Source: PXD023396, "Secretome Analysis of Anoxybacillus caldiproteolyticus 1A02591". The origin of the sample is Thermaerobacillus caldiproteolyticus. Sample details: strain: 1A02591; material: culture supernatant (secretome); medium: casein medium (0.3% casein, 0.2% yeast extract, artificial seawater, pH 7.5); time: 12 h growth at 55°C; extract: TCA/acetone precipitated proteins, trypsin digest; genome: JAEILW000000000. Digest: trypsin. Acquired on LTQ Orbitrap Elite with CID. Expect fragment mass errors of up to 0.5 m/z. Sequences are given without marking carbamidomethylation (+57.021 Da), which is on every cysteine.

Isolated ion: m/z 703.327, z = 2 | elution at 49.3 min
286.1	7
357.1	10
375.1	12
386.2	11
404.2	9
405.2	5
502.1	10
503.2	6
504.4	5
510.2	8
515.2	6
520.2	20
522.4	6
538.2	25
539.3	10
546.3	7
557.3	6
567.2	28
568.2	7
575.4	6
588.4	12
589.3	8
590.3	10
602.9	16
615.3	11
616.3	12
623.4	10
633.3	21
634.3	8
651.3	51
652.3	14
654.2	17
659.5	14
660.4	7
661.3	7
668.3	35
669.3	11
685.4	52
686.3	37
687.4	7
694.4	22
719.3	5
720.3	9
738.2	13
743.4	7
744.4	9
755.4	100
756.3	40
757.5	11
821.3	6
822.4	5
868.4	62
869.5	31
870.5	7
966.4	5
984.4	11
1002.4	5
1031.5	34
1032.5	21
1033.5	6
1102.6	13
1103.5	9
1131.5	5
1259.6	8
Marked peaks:
286.1 b(3)-H2O+
357.1 b(4)-H2O+
375.1 b(4)+
386.2 y(3)-H2O+
404.2 y(3)+
510.2 a(5)+
520.2 b(5)-H2O+
538.2 b(5)+
539.3 b(5)+ isotope
567.2 y(4)+
568.2 y(4)+ isotope
616.3 y(10)++
633.3 b(6)-H2O+
634.3 b(6)-H2O+ isotope
651.3 b(6)+
652.3 b(6)+ isotope
668.3 y(5)+
669.3 y(5)+ isotope
694.4 prec-H2O++
720.3 b(7)-H2O+
738.2 b(7)+
755.4 y(6)+
756.3 y(6)+ isotope
821.3 b(8)-H2O+
868.4 y(7)+
869.5 y(7)+ isotope
984.4 b(9)-H2O+
1002.4 b(9)+
1031.5 y(8)+
1032.5 y(8)+ isotope
1102.6 y(9)+
1103.5 y(9)+ isotope
1131.5 b(10)+
1259.6 b(11)+
What it could be: {"SSEAYLSTYEQK": "99%"}
PTMs: none
Monoisotopic mass: 1404.6409 Da
Explained intensity: 68%
Bond coverage: 10 of 11
Protein match: Penicillin-binding protein 1A (HNR31_001846, A0A7V9Z6S8)
Position in protein: 618-629
Taxon: Thermaerobacillus caldiproteolyticus
Residues the ladder does not order: none